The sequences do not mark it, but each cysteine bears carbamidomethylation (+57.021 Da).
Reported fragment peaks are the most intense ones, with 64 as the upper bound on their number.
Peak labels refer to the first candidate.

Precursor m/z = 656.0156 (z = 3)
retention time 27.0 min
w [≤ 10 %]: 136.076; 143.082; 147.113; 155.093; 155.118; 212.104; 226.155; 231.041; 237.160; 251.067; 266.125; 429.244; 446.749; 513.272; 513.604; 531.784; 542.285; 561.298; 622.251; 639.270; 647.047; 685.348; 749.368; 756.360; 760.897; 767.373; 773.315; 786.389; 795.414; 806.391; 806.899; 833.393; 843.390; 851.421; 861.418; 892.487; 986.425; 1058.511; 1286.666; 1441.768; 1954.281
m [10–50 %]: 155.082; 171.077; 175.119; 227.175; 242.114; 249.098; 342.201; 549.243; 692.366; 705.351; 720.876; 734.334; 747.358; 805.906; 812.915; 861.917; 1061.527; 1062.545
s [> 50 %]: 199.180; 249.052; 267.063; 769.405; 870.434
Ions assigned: 147.113 -> y1 +K, 561.298 -> y4 +ERE, 747.358 -> y6 +GE, 1061.527 -> y9 +GEK, 1286.666 -> y11 +PK, 692.366 -> y12++ +P, 720.876 -> y13++ +G, 769.405 -> y14++ +P, 812.915 -> y15++ +S, 542.285 -> y15+++, 870.434 -> y16++ +D, 227.175 -> b2 +LL, 342.201 -> b3 +D, 760.897 -> y14-NH3++, 861.418 -> y16-H2O++, 861.917 -> y16-NH3++, 199.180 -> a2, 155.082 -> PG internal, 226.155 -> PK internal, 242.114 -> SPG internal
First choice: LLDSPGPPKGEKGEEREK (99%)
Mods: none | Calculated monoisotopic mass: 1965.0167 Da | Precursor mass error: +4.2 ppm | Intensity explained: 45% | Protein: Transcription elongation factor A protein 3 (TCEA3, O75764) | Residues: 78-95 | Taxon: Homo sapiens | Neutral mass: 1965.025 Da

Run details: The sample was obtained from Homo sapiens. Experimental condition: material: colon mucosa biopsy (sigmoid); clinical group: ulcerative colitis (non-inflamed tissue); method: nanoLC C18, Q Exactive Plus, positive DDA, label-free. The sample was digested using trypsin. The data were collected using HCD fragmentation.